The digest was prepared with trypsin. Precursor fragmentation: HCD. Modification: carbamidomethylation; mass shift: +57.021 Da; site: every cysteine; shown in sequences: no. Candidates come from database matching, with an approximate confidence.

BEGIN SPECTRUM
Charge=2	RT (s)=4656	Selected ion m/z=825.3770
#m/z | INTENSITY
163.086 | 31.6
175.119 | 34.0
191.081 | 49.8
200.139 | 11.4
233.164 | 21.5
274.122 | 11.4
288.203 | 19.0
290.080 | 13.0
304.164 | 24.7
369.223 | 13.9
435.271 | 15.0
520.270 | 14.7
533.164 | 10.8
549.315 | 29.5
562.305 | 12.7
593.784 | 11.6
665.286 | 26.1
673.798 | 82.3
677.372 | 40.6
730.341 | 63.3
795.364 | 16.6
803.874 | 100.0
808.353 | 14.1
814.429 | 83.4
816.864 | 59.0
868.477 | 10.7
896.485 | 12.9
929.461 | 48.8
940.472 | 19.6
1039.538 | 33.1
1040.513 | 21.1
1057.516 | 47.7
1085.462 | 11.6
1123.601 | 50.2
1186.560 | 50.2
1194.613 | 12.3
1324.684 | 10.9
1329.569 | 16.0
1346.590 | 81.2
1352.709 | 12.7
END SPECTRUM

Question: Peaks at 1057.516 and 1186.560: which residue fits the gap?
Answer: Measured gap 129.044 versus residue mass 129.043: a match to glutamate (E).

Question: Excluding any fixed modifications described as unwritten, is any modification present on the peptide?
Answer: Yes, it bears carbamylation on the N-terminus.

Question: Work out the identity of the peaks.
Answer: 163.09 a1, 175.12 y1, 191.08 b1, 274.12 internal IC, 288.20 y2, 290.08 internal CE, 304.16 b2, 435.27 y3, 533.16 internal CEQD, 549.32 y4, 593.78 y9 2+, 665.29 y10-NH3 2+, 673.80 y10 2+, 677.37 y5, 730.34 y11 2+, 814.43 y6, 816.86 p-NH3 2+, 929.46 y7, 1057.52 y8, 1186.56 y9, 1329.57 y10-NH3, 1346.59 y10

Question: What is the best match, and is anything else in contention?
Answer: (carb)-FICEQDHQNFLR 0.99

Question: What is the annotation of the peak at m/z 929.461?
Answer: m/z 929.461, ion y7, the last 7 residues (DHQNFLR), charge 1+.

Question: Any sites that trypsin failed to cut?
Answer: Zero.